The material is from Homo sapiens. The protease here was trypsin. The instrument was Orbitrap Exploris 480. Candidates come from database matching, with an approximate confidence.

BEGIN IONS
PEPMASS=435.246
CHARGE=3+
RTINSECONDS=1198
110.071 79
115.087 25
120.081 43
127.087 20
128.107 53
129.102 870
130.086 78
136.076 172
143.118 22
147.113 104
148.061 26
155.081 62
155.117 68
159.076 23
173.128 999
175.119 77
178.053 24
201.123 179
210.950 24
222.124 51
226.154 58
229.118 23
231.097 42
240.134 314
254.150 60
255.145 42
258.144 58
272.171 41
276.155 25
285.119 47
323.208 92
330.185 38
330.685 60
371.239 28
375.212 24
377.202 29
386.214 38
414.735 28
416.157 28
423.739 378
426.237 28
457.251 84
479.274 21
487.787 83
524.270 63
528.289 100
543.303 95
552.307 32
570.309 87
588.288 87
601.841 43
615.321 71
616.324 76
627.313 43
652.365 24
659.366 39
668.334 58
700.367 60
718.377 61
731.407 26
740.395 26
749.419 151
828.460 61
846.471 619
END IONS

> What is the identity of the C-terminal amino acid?
K, that is, lysine.

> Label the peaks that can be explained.
147.113 = y1 +K | 276.155 = y2 +E | 377.202 = y3 +T | 524.270 = y4 +F | 749.419 = y6 +PK | 375.212 = y6^2+ | 846.471 = y7 +P | 423.739 = y7^2+ | 487.787 = y8^2+ +K | 552.307 = y9^2+ +E | 601.841 = y10^2+ +V | 201.123 = b2 +TV | 652.365 = b6 | 129.102 = y1-H2O | 130.086 = y1-NH3 | 258.144 = y2-H2O | 731.407 = y6-H2O | 828.460 = y7-H2O | 414.735 = y7-H2O^2+ | 479.274 = y8-NH3^2+ | 543.303 = y9-H2O^2+ | 570.309 = b10-H2O^2+ | 173.128 = a2 | 226.154 = int(KP) | 229.118 = int(VE) | 231.097 = int(TE) | 323.208 = int(KPP) | 700.367 = int(PPKFTE) | 120.081 = imm(F)

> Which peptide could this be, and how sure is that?
TVEKPPKFTEK (99%)

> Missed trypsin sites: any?
1 skipped, after K7.

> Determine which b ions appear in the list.
b2 and b6.

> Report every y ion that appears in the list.
y1, y2, y3, y4, y6, y7, y8, y9 and y10.